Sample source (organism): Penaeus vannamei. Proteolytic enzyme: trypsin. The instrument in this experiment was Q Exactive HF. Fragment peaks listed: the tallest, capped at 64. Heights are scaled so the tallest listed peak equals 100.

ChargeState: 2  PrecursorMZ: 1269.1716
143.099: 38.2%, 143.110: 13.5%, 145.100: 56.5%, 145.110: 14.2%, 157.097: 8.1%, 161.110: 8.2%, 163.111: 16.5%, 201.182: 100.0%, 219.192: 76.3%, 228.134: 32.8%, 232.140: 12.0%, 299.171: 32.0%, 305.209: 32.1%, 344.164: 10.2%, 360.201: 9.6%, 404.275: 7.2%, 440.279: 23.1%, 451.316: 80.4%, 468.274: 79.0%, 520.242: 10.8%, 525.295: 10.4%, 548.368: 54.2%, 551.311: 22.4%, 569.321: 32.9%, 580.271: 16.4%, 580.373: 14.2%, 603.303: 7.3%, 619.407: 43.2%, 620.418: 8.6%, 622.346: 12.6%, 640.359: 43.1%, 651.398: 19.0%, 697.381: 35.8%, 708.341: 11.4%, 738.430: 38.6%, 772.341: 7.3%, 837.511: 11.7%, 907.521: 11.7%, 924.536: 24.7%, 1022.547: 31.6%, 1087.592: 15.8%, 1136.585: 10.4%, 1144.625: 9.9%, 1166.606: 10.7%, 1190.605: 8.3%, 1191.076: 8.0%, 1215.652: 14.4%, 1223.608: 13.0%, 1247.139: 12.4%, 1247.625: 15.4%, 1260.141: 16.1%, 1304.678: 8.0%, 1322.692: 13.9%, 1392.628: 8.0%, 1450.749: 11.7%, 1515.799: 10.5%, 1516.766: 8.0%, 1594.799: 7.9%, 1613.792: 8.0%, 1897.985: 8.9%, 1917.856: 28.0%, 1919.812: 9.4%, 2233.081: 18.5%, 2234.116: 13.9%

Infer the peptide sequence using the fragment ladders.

With a charge of 2+, the precursor at m/z 1269.1716 amounts to 2536.329 Da as a neutral molecule.

y series, read from the C-terminus, starting from water plus a proton (19.018):
y1 451.316: +432.298 = K(+304.21)
y3 651.398: +200.082 = maybe A + E; order not shown
y4 738.430: +87.032 = S
y6 924.536: +186.106 = maybe S + V; order not shown
y7 1087.592: +163.056 = Y
y8 1215.652: +128.060 = Q
y 1515.799: +300.147 = residues left unassigned
y 1897.985: +382.186 = residues left unassigned
Last y ion to whole peptide (MH+): 639.35 = residues left unassigned

Reading from the N-terminal end, the b series starts at a proton (1.007):
b1 468.274: +467.267 = Y with the terminal +304.21
b2 569.321: +101.047 = T
b3 640.359: +71.038 = A
b4 697.381: +57.022 = G
b6 907.521: +210.140 = maybe L/I + P; order not shown
b7 1022.547: +115.026 = D
b8 1136.585: +114.038 = N
b9 1223.608: +87.023 = S
b10 1322.692: +99.084 = V
b11 1450.749: +128.057 = Q

Result: [iTRAQ8plex]-YTAG[210.140 Da]DNSVQY[186.106 Da]S[200.082 Da]K[iTRAQ8plex], incomplete where a mass is shown.

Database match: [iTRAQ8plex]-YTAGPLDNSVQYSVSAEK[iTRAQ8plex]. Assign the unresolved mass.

210.140 Da is PL, whose residues add up to 210.137.
186.106 Da is SV, whose residues add up to 186.100.
200.082 Da is AE, whose residues add up to 200.080.
Its calculated mass is 2536.327 Da, and the precursor gives 2536.329.

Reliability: almost certain, 99%
Explained peaks: 451.316 -> y1 | 651.398 -> y3 | 738.430 -> y4 | 924.536 -> y6 | 1087.592 -> y7 | 1215.652 -> y8 | 1515.799 -> y11 | 1897.985 -> y15 | 468.274 -> b1 | 569.321 -> b2 | 640.359 -> b3 | 697.381 -> b4 | 907.521 -> b6 | 1022.547 -> b7 | 1136.585 -> b8 | 1223.608 -> b9 | 1322.692 -> b10 | 1450.749 -> b11 | 1613.792 -> b12 | 551.311 -> b2-H2O | 622.346 -> b3-H2O | 1304.678 -> b10-H2O | 440.279 -> a1 | 228.134 -> int. VQ